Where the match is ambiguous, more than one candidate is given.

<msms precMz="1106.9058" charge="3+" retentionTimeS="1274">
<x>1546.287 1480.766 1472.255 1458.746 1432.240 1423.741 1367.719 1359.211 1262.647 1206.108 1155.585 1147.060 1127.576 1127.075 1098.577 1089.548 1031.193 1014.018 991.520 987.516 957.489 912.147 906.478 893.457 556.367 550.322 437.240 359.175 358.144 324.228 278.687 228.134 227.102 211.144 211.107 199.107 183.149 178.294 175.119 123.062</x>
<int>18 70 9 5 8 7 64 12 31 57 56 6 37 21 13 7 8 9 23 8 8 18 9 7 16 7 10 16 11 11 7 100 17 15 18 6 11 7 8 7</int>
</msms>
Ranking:
* VQMPEPLLTGPEIQSPTSTEQSVTPDRKPR 0.90
Mods: none; Formula: C142H236N40O49S; Share of listed intensity explained: 89%; Cleavages seen: 12 of 29; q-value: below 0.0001; From protein: Mediator of DNA damage checkpoint protein 1 (Mdc1, Q5PSV9); Organism: Mus musculus; Neutral mass: 3317.696 Da; Order not shown by the fragments: V1-Q2, P6-L7, P11-I13, S15-D26, R27-P29
Assignments:
| m/z | ion |
|---|---|
| 228.134 | b2 |
| 1480.766 | y27^2 |
| 1367.719 | y25^2 |
| 1206.108 | y22^2 |
| 1155.585 | y21^2 |
| 1127.576 | y20^2 iso1 |
| 1262.647 | y23^2 |
| 991.520 | b9-18 |
| 1127.075 | y20^2 |
| 1546.287 | y28^2 |
| 211.107 | b2-17 |
| 227.102 | internal-PE |
| 359.175 | b3 |
| 556.367 | y4 |
| 211.144 | internal-PL |
| 1359.211 | y25-17^2 |
| 358.144 | internal-MPE |
| 183.149 | internal-PL-28 |
| 324.228 | internal-PLL |
| 437.240 | internal-PEPL |
| 1472.255 | y27-17^2 |
| 1432.240 | y26^2 |
| 175.119 | y1 |
| 1031.193 | y28^3 |
| 957.489 | y17^2 |
| 987.516 | y27^3 |
| 550.322 | internal-PEPLL |
| 893.457 | y16^2 |
| 278.687 | y4^2 |
| 199.107 | internal-PT |

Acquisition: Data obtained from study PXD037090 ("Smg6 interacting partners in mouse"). Organism(s): Mus musculus. Sample conditions: material: chromatoid body from testis; genotype: Smg6 germ-cell conditional knockout (Ngn3-Cre); extract: DDX4 immunoprecipitation (chromatoid body isolation). Protease for the digest: trypsin. MS2 spectra: HCD, acquired on LTQ Orbitrap Elite.